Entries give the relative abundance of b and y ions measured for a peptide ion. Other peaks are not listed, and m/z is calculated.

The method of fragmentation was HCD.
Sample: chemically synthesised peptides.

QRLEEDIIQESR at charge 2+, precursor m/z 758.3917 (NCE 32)
175.119 33 y_1
262.151 100 y_2
285.167 17 b_2
519.252 17 y_4
632.336 17 y_5
745.420 100 y_6
771.363 100 b_6
860.447 33 y_7
884.447 33 b_7
989.490 33 y_8
997.531 17 b_8
1231.616 33 y_10
1254.632 33 b_10

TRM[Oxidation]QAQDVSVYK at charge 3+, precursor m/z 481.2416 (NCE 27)
147.113 11 y_1
203.099 1 b_3++
248.642 1 y_4++
258.156 8 b_2
267.129 26 b_4++
298.176 2 y_5++
302.647 36 b_5++
310.176 42 y_2
366.677 11 b_6++
405.191 11 b_3
409.245 12 y_3
419.719 4 y_7++
424.190 20 b_7++
473.724 2 b_8++
496.277 68 y_4
517.240 2 b_9++
533.250 57 b_4
595.345 37 y_5
604.287 45 b_5
670.835 4 y_11++
710.372 100 y_6
732.346 8 b_6
838.430 47 y_7
847.373 17 b_7
909.468 7 y_8

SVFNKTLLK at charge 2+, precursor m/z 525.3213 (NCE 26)
147.113 24 y_1
187.108 38 b_2
260.197 10 y_2
334.176 6 b_3
358.737 2 y_6++
373.281 4 y_3
432.271 100 y_7++
448.219 2 b_4
474.329 10 y_4
481.805 13 y_8++
576.314 2 b_5
602.424 10 y_5
677.362 4 b_6
716.466 25 y_6
790.446 10 b_7
863.535 83 y_7
903.530 11 b_8

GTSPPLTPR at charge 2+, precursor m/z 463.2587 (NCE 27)
159.076 3 b_2
272.172 3 y_2
292.182 11 y_5++
340.708 100 y_6++
373.219 4 y_3
384.224 11 y_7++
486.303 6 y_4
583.356 53 y_5
680.409 27 y_6
767.441 10 y_7

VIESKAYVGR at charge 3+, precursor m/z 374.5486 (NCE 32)
175.119 52 y_1
213.160 5 b_2
232.140 16 y_2
331.209 25 y_3
347.206 11 y_6++
390.722 8 y_7++
455.243 5 y_8++
494.272 56 y_4
511.785 3 y_9++
565.309 100 y_5
693.404 15 y_6
780.436 29 y_7
909.479 9 y_8

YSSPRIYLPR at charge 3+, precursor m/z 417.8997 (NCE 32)
175.119 6 y_1
251.103 2 b_2
272.172 5 y_2
385.256 3 y_3
409.256 1 y_6++
457.782 16 y_7++
501.298 35 y_8++
544.814 100 y_9++
548.319 6 y_4
661.403 6 y_5
704.373 2 b_6

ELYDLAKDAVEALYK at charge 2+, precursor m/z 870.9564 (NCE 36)
147.113 58 y_1
243.134 75 b_2
310.176 100 y_2
423.260 20 y_3
494.297 26 y_4
518.787 10 y_9++
521.224 23 b_4
623.340 37 y_5
634.308 8 b_5
749.893 10 y_13++
793.445 17 y_7
908.472 30 y_8
948.467 11 b_8
1019.504 12 b_9
1036.567 26 y_9
1107.604 32 y_10
1118.573 12 b_10
1318.652 16 b_12
1335.715 16 y_12